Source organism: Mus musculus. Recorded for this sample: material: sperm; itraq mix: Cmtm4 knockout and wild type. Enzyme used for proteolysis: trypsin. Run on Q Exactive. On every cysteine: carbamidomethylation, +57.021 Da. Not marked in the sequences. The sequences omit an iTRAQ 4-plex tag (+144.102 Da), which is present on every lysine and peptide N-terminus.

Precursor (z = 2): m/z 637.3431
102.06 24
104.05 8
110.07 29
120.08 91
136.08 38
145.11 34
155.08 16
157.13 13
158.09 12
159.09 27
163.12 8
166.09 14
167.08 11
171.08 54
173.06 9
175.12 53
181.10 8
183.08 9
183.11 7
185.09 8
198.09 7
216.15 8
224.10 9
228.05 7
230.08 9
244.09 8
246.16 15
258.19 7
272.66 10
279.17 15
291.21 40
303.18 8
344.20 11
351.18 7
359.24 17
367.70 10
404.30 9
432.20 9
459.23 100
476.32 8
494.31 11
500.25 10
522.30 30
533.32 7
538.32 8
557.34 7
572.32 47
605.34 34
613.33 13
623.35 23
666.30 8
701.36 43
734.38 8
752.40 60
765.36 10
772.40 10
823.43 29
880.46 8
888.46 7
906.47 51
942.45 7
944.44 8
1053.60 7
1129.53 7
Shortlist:
- TLYTEATALF [confident, 99%]
Mass error: -0.6 ppm
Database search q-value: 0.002
Protein match: Acyl-coenzyme A thioesterase THEM4 (Them4, Q3UUI3)
Location: 211-220
Neutral mass: 1272.672 Da
Order taken from the database: T7-A8
Peaks accounted for:
ion	m/z
imm E	102.06
imm F	120.08
imm Y	136.08
whole tag	145.11
y1	166.09
b1	246.16
y2	279.17
b2	359.24
a3	494.31
b3	522.30
b4-H2O	605.34
b4	623.35
b5-H2O	734.38
b5	752.40
b6	823.43
b7-H2O	906.47